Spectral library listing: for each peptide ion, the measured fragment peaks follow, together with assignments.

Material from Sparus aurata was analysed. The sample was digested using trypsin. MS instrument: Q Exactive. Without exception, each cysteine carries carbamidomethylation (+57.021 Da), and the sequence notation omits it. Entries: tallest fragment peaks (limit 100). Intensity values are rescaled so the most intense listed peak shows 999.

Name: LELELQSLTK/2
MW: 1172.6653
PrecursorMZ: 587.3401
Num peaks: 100
84.045 65 Imm-E-H2O
84.081 81 Imm-K-NH3
86.097 999 Imm-L/I
87.055 14
101.071 39 Imm-Q
102.055 77 Imm-E
104.053 12
110.071 31
120.080 63
127.050 28
129.102 87 y1-H2O
130.065 24
130.086 51 y1-NH3
131.081 11
133.043 21
136.075 130
141.102 11
143.117 83
147.112 106 y1
155.044 30
155.081 14
157.133 19
159.076 15
159.091 56
169.133 23
171.112 21
172.071 54
173.091 18
173.128 15 int(SL-CO)
175.086 15
175.118 58
178.049 45
183.112 15 int(SL-H2O)
183.148 18
185.128 18
187.070 10
187.143 35
197.128 47
198.087 10 int(QS-H2O)
199.180 27
200.138 29
201.122 35 int(SL)
211.143 13
215.138 310 a2
216.097 18 int(QS)
221.128 16
225.122 22 b2-H2O
226.154 13
227.113 12
228.133 89
229.118 20
233.127 15
238.081 11
242.149 21 int(LQ)
243.133 287 b2
244.164 74
248.159 38 y2
249.159 21
255.108 34
261.122 15
273.118 33
277.154 21
288.202 14
310.175 28
311.171 15 int(LQS-H2O)
323.171 18
324.154 12
329.180 14 int(LQS)
340.196 12
341.181 13
354.164 13
356.216 29 b3
361.243 17 y3
371.191 11 int(ELQ)
425.237 10
448.275 57 y4
472.322 43
496.254 11
504.804 17
559.305 16 y5-NH3
576.333 41 y5
589.290 12
609.337 11
642.823 16
689.416 85 y6
700.342 32
702.376 12
716.390 45
732.341 11
759.423 12
786.375 12
788.393 23
795.904 12
800.447 14 y7-H2O
814.396 15
818.457 77 y7
831.417 126
931.541 131 y8
944.500 55
1060.584 22 y9
Probability correct: 0.99

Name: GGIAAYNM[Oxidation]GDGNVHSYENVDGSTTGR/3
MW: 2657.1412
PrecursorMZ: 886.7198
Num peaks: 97
183.112 125
183.147 120
185.090 180
186.074 138
196.455 189
200.137 346 a3
204.085 675
207.112 122
218.148 241
228.133 685 b3
228.945 117
229.090 113
233.163 526
244.165 113
254.148 157
257.123 404
262.138 223
271.174 166 a4
282.888 213
282.902 182
284.123 114
299.169 529 b4
315.128 132
324.881 128
325.185 283
328.162 139
337.184 127
342.211 416 a5
343.158 160 int(ENV)
361.205 225
363.565 136
366.137 122
369.113 129
370.205 302 b5
376.184 646
381.210 738
426.157 152
431.224 190
442.020 337
507.224 217
512.251 218
566.186 124
578.286 999 y6
599.854 143
625.334 705
630.286 167 b7-NH3
642.296 178
648.280 328
670.278 124
688.732 146
693.311 546 y7
698.311 180
711.810 336 y13++
719.338 169
733.280 155
748.339 204
785.833 208
792.378 286 y8
802.392 259
844.371 140
845.923 137
847.375 389
854.368 193
876.929 174
877.411 164
880.741 184
903.440 480
906.419 282 y9
932.898 318 y18++
933.399 400 y18++ iso1
974.919 160
1004.438 173
1006.913 174
1007.880 448
1031.942 274
1035.457 375 y10
1043.400 443
1055.433 206
1063.436 462 y20++
1093.506 188
1113.469 241
1135.943 446
1136.460 361 y21-NH3++
1144.967 520 y21++
1149.481 155
1161.564 265
1180.492 479 y22++
1198.522 250 y11
1200.458 461
1206.997 167 y23-H2O++
1216.003 246 y23++
1262.620 295
1279.570 225
1285.554 492 y12
1422.621 602 y13
1767.999 221
1768.211 228
Probability correct: 0.99